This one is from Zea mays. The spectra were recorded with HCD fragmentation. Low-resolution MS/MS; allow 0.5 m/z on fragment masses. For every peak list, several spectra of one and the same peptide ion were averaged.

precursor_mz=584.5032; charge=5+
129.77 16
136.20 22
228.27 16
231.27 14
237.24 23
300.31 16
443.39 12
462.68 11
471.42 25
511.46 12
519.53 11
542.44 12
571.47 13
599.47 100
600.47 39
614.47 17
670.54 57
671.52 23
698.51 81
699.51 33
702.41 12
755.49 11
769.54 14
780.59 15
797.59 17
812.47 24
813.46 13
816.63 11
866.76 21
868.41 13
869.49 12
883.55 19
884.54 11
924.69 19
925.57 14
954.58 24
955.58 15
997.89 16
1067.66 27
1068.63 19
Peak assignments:
ion	m/z
y4	511.46
y6 +ED	755.49
y7 +G	812.47
y8 +A	883.55
y9 +A	954.58
y10 +L	1067.66
y16^2+	866.76
y18^2+ +FD	997.89
b5	471.42
b6 +A	542.44
b7 +G	599.47
b7^2+	300.31
b8 +V	698.51
b9 +V	797.59
a5	443.39
a7	571.47
a8	670.54
a9	769.54
y14^2+ or b9-17	780.59
b7 13C	600.47
b8 13C	699.51
y7 13C	813.46
y8 13C	884.54
y9 13C	955.58
y10 13C	1068.63
Putative peptide: RSAGVAGVVQFDTAQNHILAAGEDNHIK - confident
Mods: none
Formula: C125H200N40O41
Explained intensity: 74%